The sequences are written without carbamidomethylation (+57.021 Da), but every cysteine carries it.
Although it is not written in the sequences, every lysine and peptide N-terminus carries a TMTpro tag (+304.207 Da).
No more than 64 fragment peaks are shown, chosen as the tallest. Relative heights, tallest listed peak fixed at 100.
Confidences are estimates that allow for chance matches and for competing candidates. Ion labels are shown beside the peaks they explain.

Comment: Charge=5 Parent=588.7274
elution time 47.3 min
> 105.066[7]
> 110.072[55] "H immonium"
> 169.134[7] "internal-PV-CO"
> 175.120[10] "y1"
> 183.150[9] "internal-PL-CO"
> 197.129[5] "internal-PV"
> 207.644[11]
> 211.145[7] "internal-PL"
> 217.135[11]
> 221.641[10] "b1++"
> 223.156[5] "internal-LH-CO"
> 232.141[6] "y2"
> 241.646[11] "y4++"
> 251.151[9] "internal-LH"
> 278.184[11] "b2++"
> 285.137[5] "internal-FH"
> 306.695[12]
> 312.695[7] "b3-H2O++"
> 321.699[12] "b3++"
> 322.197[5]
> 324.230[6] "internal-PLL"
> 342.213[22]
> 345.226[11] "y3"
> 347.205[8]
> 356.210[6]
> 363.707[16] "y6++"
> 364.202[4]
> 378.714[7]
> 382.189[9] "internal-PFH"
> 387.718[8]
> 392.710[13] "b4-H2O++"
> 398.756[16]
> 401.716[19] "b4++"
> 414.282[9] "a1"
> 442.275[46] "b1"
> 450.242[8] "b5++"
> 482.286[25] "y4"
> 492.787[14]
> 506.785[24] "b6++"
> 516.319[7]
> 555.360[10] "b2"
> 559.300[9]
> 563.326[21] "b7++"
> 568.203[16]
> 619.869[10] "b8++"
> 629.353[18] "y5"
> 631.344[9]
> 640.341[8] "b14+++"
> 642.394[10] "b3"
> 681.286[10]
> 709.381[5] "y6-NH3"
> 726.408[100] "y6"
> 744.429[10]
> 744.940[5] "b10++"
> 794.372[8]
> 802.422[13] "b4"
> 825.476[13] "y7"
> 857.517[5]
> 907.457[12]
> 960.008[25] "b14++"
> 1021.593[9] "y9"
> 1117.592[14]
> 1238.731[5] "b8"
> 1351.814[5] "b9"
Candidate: HISCPLLILHAEDDPVVPFHLGR (very high)
Modifications: only the fixed ones
Chemical formula: C128[13C]7H212N34[15N]2O35S
Calculated mass: 2938.5812 Da
Error: +6.6 ppm
Intensity explained: 72%
Cleavages seen: 18 of 22
Source protein: Lysophosphatidylserine lipase ABHD12 (Abhd12, Q99LR1)
Protein positions: 320-342
Order not shown by the fragments: A11-D14, P15-V16

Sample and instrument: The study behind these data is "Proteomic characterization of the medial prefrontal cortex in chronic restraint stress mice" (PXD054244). Organism(s): Mus musculus. Experimental condition: material: medial prefrontal cortex. Proteolysis was carried out with trypsin. Note that the instrument was Orbitrap Fusion Lumos.